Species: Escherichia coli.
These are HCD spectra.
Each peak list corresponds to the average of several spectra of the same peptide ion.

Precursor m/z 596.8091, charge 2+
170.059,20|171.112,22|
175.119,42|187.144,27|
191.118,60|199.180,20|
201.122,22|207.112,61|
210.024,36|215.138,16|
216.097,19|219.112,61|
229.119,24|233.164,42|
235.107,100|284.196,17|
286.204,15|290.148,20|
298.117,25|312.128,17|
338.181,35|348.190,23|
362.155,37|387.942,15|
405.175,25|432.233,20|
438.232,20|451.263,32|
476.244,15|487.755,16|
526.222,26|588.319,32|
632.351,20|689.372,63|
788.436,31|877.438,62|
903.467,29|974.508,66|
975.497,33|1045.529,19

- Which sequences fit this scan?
  FAADVTHIYR, firm, 99%

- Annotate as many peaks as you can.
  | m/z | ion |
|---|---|
| 175.119 | y1+ |
| 338.181 | y2+ |
| 451.263 | y3+ |
| 588.319 | y4+ |
| 689.372 | y5+ |
| 788.436 | y6+ |
| 903.467 | y7+ |
| 974.508 | y8+ |
| 487.755 | y8++ |
| 1045.529 | y9+ |
| 219.112 | b2+ |
| 290.148 | b3+ |
| 405.175 | b4+ |
| 191.118 | a2+ |
| 201.122 | internal-VT |
| 975.497 | y8+ isotope |